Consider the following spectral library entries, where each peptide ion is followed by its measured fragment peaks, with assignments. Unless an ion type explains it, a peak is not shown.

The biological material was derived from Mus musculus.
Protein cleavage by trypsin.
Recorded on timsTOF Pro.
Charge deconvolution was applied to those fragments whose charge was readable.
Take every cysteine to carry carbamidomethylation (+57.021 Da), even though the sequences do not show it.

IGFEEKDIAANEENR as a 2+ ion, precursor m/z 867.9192
> 334.137:4% = internal-GFE
> 534.252:3% = internal-FEEK
> 644.264:3% = y5-NH3+
> 661.283:6% = y5+
> 715.314:2% = y6-NH3+
> 732.331:11% = y6+
> 801.374:2% = b7-H2O+
> 803.364:12% = y7+
> 819.380:2% = b7+
> 898.447:3% = y8-H2O+
> 899.430:2% = y8-NH3+
> 916.440:9% = y8+
> 932.476:2% = b8+
> 1031.469:10% = y9+
> 1159.574:3% = y10+
> 1564.700:7% = y13+
> 1621.751:3% = y14+
> 1734.824:100% = parent+
ID confidence: 99%